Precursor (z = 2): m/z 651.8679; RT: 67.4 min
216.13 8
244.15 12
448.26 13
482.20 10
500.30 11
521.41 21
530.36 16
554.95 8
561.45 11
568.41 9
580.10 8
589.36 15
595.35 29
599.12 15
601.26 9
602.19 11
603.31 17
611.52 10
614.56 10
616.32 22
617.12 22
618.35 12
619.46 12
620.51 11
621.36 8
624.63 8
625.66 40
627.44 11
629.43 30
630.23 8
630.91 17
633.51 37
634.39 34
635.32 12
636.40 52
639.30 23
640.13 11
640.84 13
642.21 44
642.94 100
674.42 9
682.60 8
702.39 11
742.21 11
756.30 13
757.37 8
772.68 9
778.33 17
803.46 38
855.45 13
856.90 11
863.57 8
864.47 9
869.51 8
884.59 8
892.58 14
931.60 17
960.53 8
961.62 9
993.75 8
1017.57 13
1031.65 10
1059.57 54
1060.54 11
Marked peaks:
y(5)	603.31
y(6) +V	702.39
y(7) +T	803.46
y(8) +Q	931.60
y(9) +Q	1059.57
y(9)^2	530.36
y(10)^2 +V	580.10
b(2) +[Carbamidomethyl]-SV	244.15
b(4) +QQ	500.30
b(5) +T	601.26
b(4)-H2O	482.20
b(6)-H2O	682.60
a(2)	216.13
precursor-H2O^2	642.94
y(9) 13C	1060.54
Suggested sequence: [Carbamidomethyl]-SVQQTVELLTK
Certainty: 0.40
Other contenders: none
Precursor neutral mass: 1301.721 Da

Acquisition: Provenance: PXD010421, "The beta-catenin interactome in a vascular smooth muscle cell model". The sample is from Rattus norvegicus. Conditions of this sample: strain: A10 (ATCC CRL-1476); material: aortic vascular smooth muscle cells; medium: high glucose DMEM with 10% fetal bovine serum; treatment: rabbit serum control pull-down; extract: immunoprecipitate eluate. The enzyme used for digestion was trypsin. Mass spectrometer: LTQ Orbitrap Elite. Fragmentation method: CID. The fragment scans are low resolution (about ±0.5 m/z).